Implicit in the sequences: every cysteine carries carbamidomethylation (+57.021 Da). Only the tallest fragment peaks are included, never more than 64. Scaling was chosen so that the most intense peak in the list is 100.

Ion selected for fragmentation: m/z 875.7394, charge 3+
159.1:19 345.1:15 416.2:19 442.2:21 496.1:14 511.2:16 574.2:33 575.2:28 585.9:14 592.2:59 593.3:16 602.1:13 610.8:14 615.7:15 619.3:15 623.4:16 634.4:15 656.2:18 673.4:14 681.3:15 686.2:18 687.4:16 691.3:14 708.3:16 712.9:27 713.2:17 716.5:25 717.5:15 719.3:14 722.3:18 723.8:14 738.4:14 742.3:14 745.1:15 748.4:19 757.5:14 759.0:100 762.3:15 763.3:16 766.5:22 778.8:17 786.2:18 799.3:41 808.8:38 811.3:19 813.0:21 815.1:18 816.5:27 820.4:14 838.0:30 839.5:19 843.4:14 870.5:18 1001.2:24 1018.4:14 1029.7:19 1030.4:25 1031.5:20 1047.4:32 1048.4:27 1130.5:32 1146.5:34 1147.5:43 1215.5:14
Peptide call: KPTVFSCGPGDWFVGNNAVNSDEK (probable)
Mods: only the fixed ones
Formula: C115H169N31O38S
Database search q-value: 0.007
Protein: Uncharacterized protein (Tery_4120, Q10X96)
Location: 1252-1275
Species: Trichodesmium erythraeum
Precursor neutral mass: 2624.196 Da
Stretches of unproven order: K1-C7, G8-V14, G15-N17, N20-K24
Peaks accounted for: 159.1 imm W | 592.2 y5 | 593.3 y5 M+1 | 691.3 y6 | 762.3 y7 | 820.4 b7 | 1030.4 y10-NH3 | 1047.4 y10 | 1048.4 y10 M+1 | 1146.5 y11 or b11

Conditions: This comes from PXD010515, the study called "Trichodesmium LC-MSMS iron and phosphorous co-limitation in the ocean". The analysed material came from Trichodesmium erythraeum IMS101. Experimental condition: strain: IMS101. The protease here was trypsin. Analysis was carried out on Orbitrap Fusion. Fragment masses are of low resolution, good to about 0.5 m/z.